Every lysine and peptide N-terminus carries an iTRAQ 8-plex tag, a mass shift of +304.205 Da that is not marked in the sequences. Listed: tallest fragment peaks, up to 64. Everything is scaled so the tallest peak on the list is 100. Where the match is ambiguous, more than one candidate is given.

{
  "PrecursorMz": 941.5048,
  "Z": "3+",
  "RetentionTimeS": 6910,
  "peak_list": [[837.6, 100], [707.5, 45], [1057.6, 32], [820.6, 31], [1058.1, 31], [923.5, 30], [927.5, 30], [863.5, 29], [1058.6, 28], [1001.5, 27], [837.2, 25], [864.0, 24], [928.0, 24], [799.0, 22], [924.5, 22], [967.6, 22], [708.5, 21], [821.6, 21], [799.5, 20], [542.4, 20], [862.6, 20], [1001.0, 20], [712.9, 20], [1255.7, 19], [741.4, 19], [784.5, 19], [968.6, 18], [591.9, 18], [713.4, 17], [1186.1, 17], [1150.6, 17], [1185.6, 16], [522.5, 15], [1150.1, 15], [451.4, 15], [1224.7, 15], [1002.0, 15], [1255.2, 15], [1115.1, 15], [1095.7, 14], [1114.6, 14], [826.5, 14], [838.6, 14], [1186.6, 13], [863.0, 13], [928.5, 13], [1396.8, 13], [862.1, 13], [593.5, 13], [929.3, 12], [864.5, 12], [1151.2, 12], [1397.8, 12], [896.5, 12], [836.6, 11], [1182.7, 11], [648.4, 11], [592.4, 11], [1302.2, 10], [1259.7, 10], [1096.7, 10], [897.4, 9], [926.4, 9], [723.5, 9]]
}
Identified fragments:
  451.4 y1
  522.5 y2
  542.4 b7^2
  591.9 b8^2
  648.4 b9^2
  712.9 b10^2
  723.5 y4
  741.4 b4 or b11^2
  799.0 b12^2
  820.6 y12^2
  837.6 b5-H2O
  838.6 b5-H2O 13C
  863.5 b13^2
  927.5 b14^2
  1001.0 b15^2
  1182.7 b8
Shortlist:
  LGEHNIN(deam)VLEGN(deam)EQFVNSAK [0.50]
  LGEHNIN(deam)VLEGNEQFVNSAK selected as M+1 [0.20]
  LGEHN(deam)INVLEGNEQFVNSAK selected as M+1 [0.05]
  LGEHNIN(deam)VLEGNEQ(deam)FVNSAK [0.05]

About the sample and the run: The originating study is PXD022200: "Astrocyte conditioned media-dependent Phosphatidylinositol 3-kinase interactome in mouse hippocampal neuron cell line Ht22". The sample is from Mus musculus. The proteins were cleaved with trypsin. Mass spectrometer Orbitrap Fusion, fragmentation CID. Fragments were measured at unit resolution, so match them within 0.5 m/z.